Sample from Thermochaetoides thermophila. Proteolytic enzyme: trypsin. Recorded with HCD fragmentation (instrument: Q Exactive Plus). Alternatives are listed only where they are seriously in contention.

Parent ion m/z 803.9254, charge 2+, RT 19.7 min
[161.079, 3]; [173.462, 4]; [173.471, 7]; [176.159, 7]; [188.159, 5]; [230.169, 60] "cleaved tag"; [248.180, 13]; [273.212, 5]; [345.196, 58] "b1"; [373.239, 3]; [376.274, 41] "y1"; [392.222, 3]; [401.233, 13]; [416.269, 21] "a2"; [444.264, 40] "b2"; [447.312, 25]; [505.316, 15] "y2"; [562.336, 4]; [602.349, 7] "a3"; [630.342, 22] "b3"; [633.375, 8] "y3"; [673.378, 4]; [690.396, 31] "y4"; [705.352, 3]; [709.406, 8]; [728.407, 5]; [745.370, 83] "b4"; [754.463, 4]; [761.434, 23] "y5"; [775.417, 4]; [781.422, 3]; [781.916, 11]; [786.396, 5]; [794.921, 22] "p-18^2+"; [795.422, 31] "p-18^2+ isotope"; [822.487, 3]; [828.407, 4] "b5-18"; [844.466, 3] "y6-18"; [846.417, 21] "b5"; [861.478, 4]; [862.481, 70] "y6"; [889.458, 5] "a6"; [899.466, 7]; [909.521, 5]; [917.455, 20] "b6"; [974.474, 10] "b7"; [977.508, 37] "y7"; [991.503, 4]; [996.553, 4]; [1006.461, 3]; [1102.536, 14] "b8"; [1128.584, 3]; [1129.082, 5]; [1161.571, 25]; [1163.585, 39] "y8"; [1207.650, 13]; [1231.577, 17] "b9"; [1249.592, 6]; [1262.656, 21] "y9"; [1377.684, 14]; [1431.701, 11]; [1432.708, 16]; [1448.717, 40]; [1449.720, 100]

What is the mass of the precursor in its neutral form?
The value is 1605.836 Da, the product of (m/z − 1.00728) and 2.

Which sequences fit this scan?
[+229.1629]-DVWDTAGQEK[+229.1629] - 99%

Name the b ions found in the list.
b1, b2, b3, b4, b5, b6, b7, b8 and b9.